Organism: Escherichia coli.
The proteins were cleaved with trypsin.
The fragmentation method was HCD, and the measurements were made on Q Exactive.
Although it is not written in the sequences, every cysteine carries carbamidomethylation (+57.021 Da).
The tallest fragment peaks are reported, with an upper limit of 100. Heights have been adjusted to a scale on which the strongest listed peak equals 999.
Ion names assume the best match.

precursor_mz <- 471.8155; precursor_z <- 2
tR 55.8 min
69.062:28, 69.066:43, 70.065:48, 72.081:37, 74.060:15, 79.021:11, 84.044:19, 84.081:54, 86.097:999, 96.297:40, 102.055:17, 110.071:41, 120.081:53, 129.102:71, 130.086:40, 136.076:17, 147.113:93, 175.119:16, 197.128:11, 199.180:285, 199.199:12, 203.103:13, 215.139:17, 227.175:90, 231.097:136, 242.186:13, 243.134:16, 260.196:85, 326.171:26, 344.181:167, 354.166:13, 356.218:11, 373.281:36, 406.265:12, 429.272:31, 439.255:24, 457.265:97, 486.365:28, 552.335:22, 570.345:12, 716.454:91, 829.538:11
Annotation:
- immonium T, 74.06
- immonium E-H2O, 84.04
- immonium K-NH3, 84.08
- immonium L/I, 86.10
- immonium E, 102.06
- y1-H2O+, 129.10
- y1-NH3+, 130.09
- y1+, 147.11
- int(LT-H2O), 197.13
- a2+, 199.18
- int(TE-CO), 203.10
- int(LT), 215.14
- b2+, 227.18
- int(TE), 231.10
- y2-H2O+, 242.19
- int(EI), 243.13
- y2+, 260.20
- int(LTE-H2O), 326.17
- int(LTE), 344.18
- int(EII), 356.22
- y3+, 373.28
- y7-H2O++, 406.27
- a4+, 429.27
- b4-H2O+, 439.26
- b4+, 457.27
- y4+, 486.37
- b5-H2O+, 552.34
- b5+, 570.35
- y6+, 716.45
- y7+, 829.54
Assignment: LLTEIIIK 99%
Elemental formula: C45H83N9O12
Error: +0.3 ppm
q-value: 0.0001
From protein: Uncharacterized protein YgfM (ygfM, P64558)
Position in protein: 148-155
Precursor neutral mass: 941.616 Da
Order not fixed by the main ion series: T3-E4